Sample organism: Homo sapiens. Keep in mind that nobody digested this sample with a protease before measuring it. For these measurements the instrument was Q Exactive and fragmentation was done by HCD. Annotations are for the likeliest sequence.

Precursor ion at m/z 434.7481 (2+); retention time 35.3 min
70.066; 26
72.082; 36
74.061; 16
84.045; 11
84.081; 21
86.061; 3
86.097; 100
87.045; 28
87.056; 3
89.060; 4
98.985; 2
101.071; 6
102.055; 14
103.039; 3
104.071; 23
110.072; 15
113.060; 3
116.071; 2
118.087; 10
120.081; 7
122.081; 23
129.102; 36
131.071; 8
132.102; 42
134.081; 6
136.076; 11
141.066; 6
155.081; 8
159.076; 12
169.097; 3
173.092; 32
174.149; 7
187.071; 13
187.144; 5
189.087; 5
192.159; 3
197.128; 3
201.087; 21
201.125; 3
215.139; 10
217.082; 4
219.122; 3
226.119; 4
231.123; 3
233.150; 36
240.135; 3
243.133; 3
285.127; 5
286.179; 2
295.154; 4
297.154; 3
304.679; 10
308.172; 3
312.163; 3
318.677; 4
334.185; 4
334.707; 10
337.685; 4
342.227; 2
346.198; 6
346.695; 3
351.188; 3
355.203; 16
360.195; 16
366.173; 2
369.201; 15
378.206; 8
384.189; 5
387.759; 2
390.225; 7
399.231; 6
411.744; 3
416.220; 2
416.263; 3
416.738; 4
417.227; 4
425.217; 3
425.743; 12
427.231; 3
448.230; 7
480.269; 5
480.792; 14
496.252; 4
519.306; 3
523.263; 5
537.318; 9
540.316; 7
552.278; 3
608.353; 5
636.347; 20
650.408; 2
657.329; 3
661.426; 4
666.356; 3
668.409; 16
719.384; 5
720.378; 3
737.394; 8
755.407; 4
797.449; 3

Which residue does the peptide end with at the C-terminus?
Leucine or isoleucine, L/I.

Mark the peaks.
132.102: y(1) +L, 233.150: y(2) +T, 540.316: y(5) +HGL, 668.409: y(6) +K, 334.707: y(6)(2+), 797.449: y(7) +E, 399.231: y(7)(2+), 201.087: b(2) +AE, 523.263: b(5) +KHG, 636.347: b(6) +L, 318.677: b(6)(2+), 737.394: b(7) +T, 369.201: b(7)(2+), 215.139: y(2)-H2O, 390.225: y(7)-H2O(2+), 448.230: b(4)-H2O, 719.384: b(7)-H2O, 360.195: b(7)-H2O(2+), 173.092: a(2), 608.353: a(6), 425.743: precursor-H2O(2+), 308.172: internal-HGL, 74.061: imm T, 84.045: imm E-H2O, 84.081: imm K-NH3, 86.097: imm L/I, 102.055: imm E, 110.072: imm H

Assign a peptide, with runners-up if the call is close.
{"AEKHGLTL": "99%"}